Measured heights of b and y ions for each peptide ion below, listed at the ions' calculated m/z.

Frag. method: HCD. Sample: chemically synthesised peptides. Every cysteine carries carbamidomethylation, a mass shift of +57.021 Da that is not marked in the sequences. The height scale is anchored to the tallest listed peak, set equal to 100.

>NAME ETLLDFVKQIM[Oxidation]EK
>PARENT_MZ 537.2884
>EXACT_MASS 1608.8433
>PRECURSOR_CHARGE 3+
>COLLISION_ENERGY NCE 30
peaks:
1153.5922[3] y9
1038.5652[3] y8
891.4968[5] y7
792.4284[16] y6
740.9077[6] y12²⁺
690.3838[41] y11²⁺
664.3334[12] y5
633.8417[95] y10²⁺
577.2997[100] y9²⁺
536.2748[7] y4
519.7863[28] y8²⁺
446.2520[9] y7²⁺
423.1908[5] y3
396.7178[10] y6²⁺
276.1554[4] y2
231.0975[4] b2
147.1128[4] y1
$$$$

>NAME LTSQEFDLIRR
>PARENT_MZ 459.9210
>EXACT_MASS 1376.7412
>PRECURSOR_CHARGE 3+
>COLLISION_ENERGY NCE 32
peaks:
632.8359[66] y10²⁺
582.3120[100] y9²⁺
557.3882[4] y4
538.7960[9] y8²⁺
474.7667[11] y7²⁺
410.2454[7] y6²⁺
336.7112[1] y5²⁺
279.1977[8] y4²⁺
215.1390[11] b2
175.1190[13] y1
$$$$

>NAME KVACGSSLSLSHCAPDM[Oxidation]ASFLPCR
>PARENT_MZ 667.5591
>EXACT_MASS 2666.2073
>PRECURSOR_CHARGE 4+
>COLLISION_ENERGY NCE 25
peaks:
1458.6827[2] b14
1118.5134[3] b21²⁺
1061.9713[13] b20²⁺
989.4526[4] y17²⁺
988.4371[11] b19²⁺
944.9211[18] b18²⁺
909.4026[25] b17²⁺
890.4400[3] b9
850.4240[15] y7
835.8849[52] b16²⁺
779.3868[35] y6
778.3714[4] b15²⁺
778.3623[4] b22³⁺
729.8450[66] b14²⁺
708.3167[3] b20³⁺
694.3265[7] b13²⁺
692.3549[68] y5
690.3239[5] b7
659.9708[7] y17³⁺
659.2939[23] b19³⁺
630.2832[10] b18³⁺
614.3112[4] b12²⁺
606.6041[29] b17³⁺
605.2732[5] y10²⁺
557.5923[2] b16³⁺
545.2864[44] y4
502.2657[1] b10²⁺
499.2333[2] y8²⁺
459.2384[5] b4
445.7237[2] b9²⁺
432.2024[100] y3
425.7156[1] y7²⁺
402.2076[2] b8²⁺
390.1971[4] y6²⁺
346.6811[3] y5²⁺
335.1496[2] y2
273.1469[6] y4²⁺
216.6048[13] y3²⁺
175.1190[4] y1
$$$$

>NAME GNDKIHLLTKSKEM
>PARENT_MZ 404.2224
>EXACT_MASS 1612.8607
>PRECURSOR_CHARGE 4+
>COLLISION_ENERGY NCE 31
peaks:
949.5387[14] y8
836.4546[20] y7
778.4206[9] b7
723.3705[50] y6
721.9054[17] y12²⁺
665.3365[35] b6
664.3920[15] y11²⁺
622.3229[35] y5
600.3445[32] y10²⁺
543.8024[58] y9²⁺
519.6204[11] y13³⁺
496.7798[9] b9²⁺
488.9438[10] b13³⁺
481.6060[100] y12³⁺
475.2730[28] y8²⁺
445.9296[13] b12³⁺
443.2637[36] y11³⁺
418.7310[26] y7²⁺
407.1959[28] y3
400.5654[10] y10³⁺
389.7140[24] b7²⁺
374.2206[10] b10³⁺
362.8707[12] y9³⁺
362.1889[18] y6²⁺
333.1719[47] b6²⁺
317.1844[7] y8³⁺
311.6651[9] y5²⁺
287.0986[8] b3
279.1009[11] y2
208.1125[10] y5³⁺
172.0717[36] b2
150.0583[72] y1
$$$$

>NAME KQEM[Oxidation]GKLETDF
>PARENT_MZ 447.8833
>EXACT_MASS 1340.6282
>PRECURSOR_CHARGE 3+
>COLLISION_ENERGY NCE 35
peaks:
831.4393[1] b7
718.3552[4] b6
590.2603[3] b5
588.7819[8] b10²⁺
533.2388[1] b4
531.2684[2] b9²⁺
480.7446[5] b8²⁺
416.2233[4] b7²⁺
386.2034[6] b3
359.6812[1] b6²⁺
281.1132[7] y2
257.1608[4] b2
166.0863[100] y1
$$$$

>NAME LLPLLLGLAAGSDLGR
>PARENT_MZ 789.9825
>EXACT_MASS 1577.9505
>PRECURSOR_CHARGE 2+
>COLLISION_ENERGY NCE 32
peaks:
1352.7897[20] y14
1255.7368[9] y13
1142.6528[32] y12
1029.5687[63] y11
916.4847[100] y10
859.4632[20] y9
746.3792[47] y8
720.5018[6] b7
676.8984[25] y14²⁺
675.3420[31] y7
604.3049[22] y6
550.3963[20] b5
437.3122[33] b4
345.2245[17] y3
324.2282[60] b3
232.1404[5] y2
227.1754[13] b2
$$$$

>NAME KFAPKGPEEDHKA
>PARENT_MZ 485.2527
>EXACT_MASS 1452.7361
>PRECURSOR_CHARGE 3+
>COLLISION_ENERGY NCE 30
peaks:
882.3952[19] y8
663.3279[100] y12²⁺
618.8040[29] b11²⁺
589.7936[56] y11²⁺
554.2751[60] y10²⁺
550.2745[41] b10²⁺
413.1905[18] y7²⁺
355.2088[38] y3
218.1499[27] y2
$$$$

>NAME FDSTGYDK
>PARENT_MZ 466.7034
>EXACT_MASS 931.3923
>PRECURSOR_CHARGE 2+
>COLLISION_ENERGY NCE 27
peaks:
785.3312[64] y7
670.3043[100] y6
583.2722[16] y5
482.2245[21] y4
425.2031[4] y3
350.1347[4] b3
335.6558[1] y6²⁺
263.1026[40] b2
262.1397[11] y2
147.1128[6] y1
$$$$

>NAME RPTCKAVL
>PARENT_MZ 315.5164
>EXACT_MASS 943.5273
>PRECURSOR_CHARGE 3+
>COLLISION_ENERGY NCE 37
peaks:
643.3344[31] b5
515.2395[50] b4
357.6894[22] b6²⁺
355.2088[26] b3
254.1611[100] b2
132.1019[91] y1
127.5842[7] b2²⁺
$$$$

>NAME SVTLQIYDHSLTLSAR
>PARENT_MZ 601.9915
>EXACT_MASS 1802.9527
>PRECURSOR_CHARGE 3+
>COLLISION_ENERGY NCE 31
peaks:
1275.6692[14] y11
1162.5851[38] y10
999.5218[28] y9
920.4724[13] b8
884.4948[49] y8
809.4334[47] y14²⁺
758.9095[19] y13²⁺
747.4359[35] y7
702.3675[36] y12²⁺
660.4039[82] y6
638.3383[51] y11²⁺
581.7962[27] y10²⁺
547.3198[29] y5
500.2645[26] y9²⁺
446.2722[10] y4
442.7511[18] y8²⁺
333.1881[16] y3
288.1554[25] b3
187.1077[100] b2
175.1190[63] y1
$$$$

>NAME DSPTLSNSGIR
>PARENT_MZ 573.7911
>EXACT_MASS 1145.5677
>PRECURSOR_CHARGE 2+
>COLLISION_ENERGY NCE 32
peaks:
944.5160[22] y9
847.4632[46] y8
746.4155[54] y7
633.3315[78] y6
601.2828[1] b6
546.2994[17] y5
516.2776[2] y10²⁺
514.2507[2] b5
472.7616[100] y9²⁺
432.2565[7] y4
424.2352[1] y8²⁺
401.1667[5] b4
373.7114[1] y7²⁺
345.2245[5] y3
300.1190[1] b3
288.2030[1] y2
203.0663[6] b2
175.1190[5] y1
$$$$

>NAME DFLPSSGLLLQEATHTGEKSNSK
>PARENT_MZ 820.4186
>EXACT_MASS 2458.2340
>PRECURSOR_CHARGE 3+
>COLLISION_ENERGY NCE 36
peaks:
1529.7554[17] y14
1416.6714[19] y13
1288.6128[22] y12
1159.5702[23] y11
1088.5331[14] y10
1042.5345[35] y20²⁺
994.0082[21] y19²⁺
987.4854[19] y9
950.4922[15] y18²⁺
850.4265[25] y8
821.9234[12] y15²⁺
765.3813[19] y14²⁺
749.3788[27] y7
708.8393[6] y13²⁺
692.3574[7] y6
563.3148[13] y5
435.2198[18] y4
376.1867[9] b3
348.1878[6] y3
263.1026[100] b2
234.1448[7] y2
147.1128[13] y1
$$$$

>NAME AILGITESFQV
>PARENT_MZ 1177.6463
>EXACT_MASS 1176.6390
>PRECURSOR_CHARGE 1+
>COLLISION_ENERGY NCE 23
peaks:
1060.5674[100] b10
993.5251[31] y9
932.5088[51] b9
880.4411[21] y8
785.4404[56] b8
710.3356[37] y6
698.4083[46] b7
569.3657[30] b6
480.2453[10] y4
468.3181[30] b5
355.2340[18] b4
$$$$